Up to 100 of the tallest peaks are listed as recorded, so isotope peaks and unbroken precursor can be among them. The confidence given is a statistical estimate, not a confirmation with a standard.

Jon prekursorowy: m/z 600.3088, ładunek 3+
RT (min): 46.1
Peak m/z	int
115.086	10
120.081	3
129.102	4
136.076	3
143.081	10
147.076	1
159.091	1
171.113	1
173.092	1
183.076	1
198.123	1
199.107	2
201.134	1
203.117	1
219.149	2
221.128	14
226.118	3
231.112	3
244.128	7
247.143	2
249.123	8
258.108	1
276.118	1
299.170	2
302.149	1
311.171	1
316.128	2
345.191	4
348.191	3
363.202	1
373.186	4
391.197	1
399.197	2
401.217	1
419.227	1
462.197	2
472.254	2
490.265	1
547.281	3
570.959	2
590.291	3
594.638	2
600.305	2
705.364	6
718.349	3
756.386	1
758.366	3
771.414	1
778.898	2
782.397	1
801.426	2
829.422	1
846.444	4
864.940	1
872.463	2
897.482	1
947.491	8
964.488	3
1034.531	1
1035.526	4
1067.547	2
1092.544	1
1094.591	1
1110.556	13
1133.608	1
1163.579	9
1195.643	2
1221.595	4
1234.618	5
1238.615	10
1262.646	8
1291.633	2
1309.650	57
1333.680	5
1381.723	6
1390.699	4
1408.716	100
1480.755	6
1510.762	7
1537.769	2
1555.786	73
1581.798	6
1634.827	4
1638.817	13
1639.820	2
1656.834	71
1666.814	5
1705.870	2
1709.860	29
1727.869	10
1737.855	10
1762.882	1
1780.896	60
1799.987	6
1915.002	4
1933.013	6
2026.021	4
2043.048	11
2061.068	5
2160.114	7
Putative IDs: {"AATFVAQYTKQKWEAG": "99%"}
Theoretical neutral mass: 1797.9050 Da
Cleavages seen: 14 of 15
Protein match: Uncharacterized protein (LOC512672, F1MGC3)
Protein positions: 163-178
Protein's organism: Bos taurus
Observed mass: 1797.905 Da
Labelled peaks:
- 147.076: y2
- 276.118: y3
- 462.197: y4
- 590.291: y5
- 718.349: y6
- 846.444: y7
- 947.491: y8
- 1110.556: y9
- 1238.615: y10
- 1309.650: y11
- 1408.716: y12
- 1555.786: y13
- 1656.834: y14
- 1727.869: y15
- 143.081: b2
- 244.128: b3
- 391.197: b4
- 490.265: b5
- 258.108: y3-H2O
- 829.422: y7-NH3
- 1092.544: y9-H2O
- 1221.595: y10-NH3
- 1291.633: y11-H2O
- 1390.699: y12-H2O
- 1537.769: y13-H2O
- 1638.817: y14-H2O
- 1709.860: y15-H2O
- 226.118: b3-H2O
- 373.186: b4-H2O
- 472.254: b5-H2O
- 1634.827: b14-H2O
- 1705.870: b15-H2O
- 115.086: a2
- 363.202: a4
- 600.305: precursor 3+
- 171.113: VA internal
- 173.092: AT internal
- 219.149: FV-CO internal
- 221.128: TF-CO internal
- 231.112: TF-H2O internal
- 247.143: FV internal
- 249.123: TF internal
- 299.170: VAQ internal
- 316.128: WE internal
- 348.191: TFV internal
- 419.227: ATFV internal
- 120.081: F immonium
- 136.076: Y immonium
- 159.091: W immonium
- 1639.820: y14-H2O M+1

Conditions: The sample material stems from Bos taurus. Digestion enzyme: none used.